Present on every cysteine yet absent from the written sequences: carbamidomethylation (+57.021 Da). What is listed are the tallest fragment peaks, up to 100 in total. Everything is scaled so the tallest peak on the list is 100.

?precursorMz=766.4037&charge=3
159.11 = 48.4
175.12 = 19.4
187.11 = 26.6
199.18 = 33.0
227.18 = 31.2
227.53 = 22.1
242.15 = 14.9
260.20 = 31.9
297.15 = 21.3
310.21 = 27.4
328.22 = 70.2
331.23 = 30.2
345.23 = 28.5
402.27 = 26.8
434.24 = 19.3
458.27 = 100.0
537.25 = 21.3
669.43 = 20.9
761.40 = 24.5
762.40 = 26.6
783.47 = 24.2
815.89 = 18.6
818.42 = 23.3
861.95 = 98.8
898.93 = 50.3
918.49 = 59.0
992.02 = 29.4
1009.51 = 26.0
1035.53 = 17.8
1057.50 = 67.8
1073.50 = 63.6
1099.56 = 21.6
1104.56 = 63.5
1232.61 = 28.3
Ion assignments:
* 260.20 = y2 +LK
* 331.23 = y3 +A
* 402.27 = y4 +A
* 669.43 = y7 +PAV
* 783.47 = y8 +N
* 818.42 = y15(2+)
* 861.95 = y16(2+) +S
* 918.49 = y17(2+) +I
* 992.02 = y18(2+) +F
* 1035.53 = y19(2+) +S
* 1099.56 = y21(2+) +GA
* 898.93 = b17(2+)
* 297.15 = b4-H2O
* 242.15 = AVA internal
Potential peptides:
1) VGASFISHDRTDLDNPAVAALK (almost certain, 99%)
Modifications: none | Formula: C100H161N29O33 | Error: +3.5 ppm | Intensity explained: 38% | Bond coverage: 12 of 21 | Organism: Paracoccus denitrificans | Order not fixed by the main ion series: G2-A3, H8-D14, P16-A17, L21-K22

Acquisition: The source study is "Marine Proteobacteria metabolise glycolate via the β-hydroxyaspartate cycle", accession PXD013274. Material from Paracoccus denitrificans PD1222 was analysed. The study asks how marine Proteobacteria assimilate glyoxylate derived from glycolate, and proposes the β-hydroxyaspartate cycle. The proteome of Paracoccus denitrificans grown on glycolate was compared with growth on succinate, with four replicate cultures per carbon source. Sample conditions: strain: PD1222; material: cells; time: mid-exponential phase; extract: SDS lysate, tryptic peptides (SP3). Digestion of the proteins employed trypsin. MS instrument: Q Exactive.